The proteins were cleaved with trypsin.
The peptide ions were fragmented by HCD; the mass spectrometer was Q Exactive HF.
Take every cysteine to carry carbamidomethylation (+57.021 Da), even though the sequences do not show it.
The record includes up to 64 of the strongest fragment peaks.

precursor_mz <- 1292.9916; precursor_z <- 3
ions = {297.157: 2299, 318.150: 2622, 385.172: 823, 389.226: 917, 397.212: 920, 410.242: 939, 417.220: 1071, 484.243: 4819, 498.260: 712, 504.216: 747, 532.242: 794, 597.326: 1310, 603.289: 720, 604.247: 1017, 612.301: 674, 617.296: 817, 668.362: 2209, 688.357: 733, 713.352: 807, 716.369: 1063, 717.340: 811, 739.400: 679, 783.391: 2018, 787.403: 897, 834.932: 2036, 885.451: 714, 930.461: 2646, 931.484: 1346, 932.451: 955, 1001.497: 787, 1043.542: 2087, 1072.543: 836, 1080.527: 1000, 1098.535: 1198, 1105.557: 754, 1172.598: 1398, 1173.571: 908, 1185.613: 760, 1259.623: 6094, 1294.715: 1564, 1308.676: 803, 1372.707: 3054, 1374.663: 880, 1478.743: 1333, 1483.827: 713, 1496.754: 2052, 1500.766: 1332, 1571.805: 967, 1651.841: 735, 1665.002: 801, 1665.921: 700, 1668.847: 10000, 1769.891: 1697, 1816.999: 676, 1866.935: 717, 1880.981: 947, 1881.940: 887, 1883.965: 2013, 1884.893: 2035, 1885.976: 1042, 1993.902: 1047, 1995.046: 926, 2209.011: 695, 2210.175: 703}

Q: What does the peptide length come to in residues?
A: Number of residues: 37.

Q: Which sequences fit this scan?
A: VM(ox)AVDALASSHPLSTPASEINTPAQISELFDAISYSK
Match confidence: 99%
Could also be: -

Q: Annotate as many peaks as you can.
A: {"y3": 397.212, "y4": 484.243, "y5": 597.326, "y6": 668.362, "y7": 783.391, "y8": 930.461, "y9": 1043.542, "y10": 1172.598, "y11": 1259.623, "y12": 1372.707, "y13": 1500.766, "y14": 1571.805, "y15": 1668.847, "y15²⁺": 834.932, "y16": 1769.891, "y16²⁺": 885.451, "y17": 1883.965, "b3": 318.150, "b4": 417.220, "b5": 532.242, "b6": 603.289, "b7": 716.369, "b8": 787.403, "b11": 1098.535, "b13": 1308.676, "b15": 1496.754, "y15-NH3": 1651.841, "y17-NH3": 1866.935, "b11-H2O": 1080.527, "b15-H2O": 1478.743, "a4": 389.226, "internal PAQ": 297.157, "internal PASE": 385.172, "internal PAQI": 410.242, "internal PASEI": 498.260, "internal PASEIN": 612.301}

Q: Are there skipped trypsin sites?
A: It has none.

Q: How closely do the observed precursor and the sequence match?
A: Expected m/z 1292.9786; deviation +10.1 ppm.

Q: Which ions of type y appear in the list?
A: y3, y4, y5, y6, y7, y8, y9, y10, y11, y12, y13, y14, y15, y16 and y17.